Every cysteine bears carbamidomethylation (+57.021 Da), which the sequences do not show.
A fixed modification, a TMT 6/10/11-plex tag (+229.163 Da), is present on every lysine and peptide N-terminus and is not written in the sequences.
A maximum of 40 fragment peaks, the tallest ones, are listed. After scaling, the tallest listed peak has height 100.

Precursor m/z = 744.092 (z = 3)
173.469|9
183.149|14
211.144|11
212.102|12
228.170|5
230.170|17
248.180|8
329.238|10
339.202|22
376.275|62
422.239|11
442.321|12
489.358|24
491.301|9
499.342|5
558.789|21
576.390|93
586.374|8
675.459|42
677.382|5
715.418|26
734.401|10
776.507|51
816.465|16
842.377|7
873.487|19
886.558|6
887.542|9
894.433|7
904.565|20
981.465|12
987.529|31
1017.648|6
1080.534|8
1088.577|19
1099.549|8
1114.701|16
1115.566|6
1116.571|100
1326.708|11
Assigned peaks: y1 +K (376.275) | y2 +I (489.358) | y3 +S (576.390) | y4 +V (675.459) | y5 +T (776.507) | y6 +Q (904.565) | y7 +L (1017.648) | y8 +P (1114.701) | b1 +V (329.238) | b2 +I (442.321) | b3 +G (499.342) | b4 +S (586.374) | b5 +E (715.418) | b6 +T (816.465) | b7 +G (873.487) | b8 +N (987.529) | b9 +E (1116.571) | b11 +PL (1326.708) | y6-H2O (886.558) | y6-NH3 (887.542) | b9-NH3 (1099.549) | a9 (1088.577) | internal PL-CO (183.149) | internal PL (211.144) | internal PLQ (339.202) | tag ion (230.170)
First choice: VIGSETGNEPLQTVSIK - 99%
Modified residues: only the fixed ones; Elemental formula: C92[13C]8H170N22[15N]2O32; Calculated monoisotopic mass: 2229.2622 Da; Backbone bonds with an ion: 16 of 16; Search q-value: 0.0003; Protein match: DNA-directed RNA polymerase subunit beta (CTHT_0054520, G0SBR6); Position in protein: 900-916; Organism: Chaetomium thermophilum; Measured neutral mass: 2229.254 Da; Order not fixed by the main ion series: none

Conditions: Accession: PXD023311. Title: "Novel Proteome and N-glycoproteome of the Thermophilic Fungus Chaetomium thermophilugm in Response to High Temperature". Derived from Thermochaetoides thermophila. The sample: strain: CGMCC 3.17990; material: mycelium; medium: CCM medium; time: 3 days growth; temperature: 30, 50 and 55 °C mixed in one TMT set; fraction: 4. Protease: trypsin. Run on Q Exactive Plus, fragmented with HCD.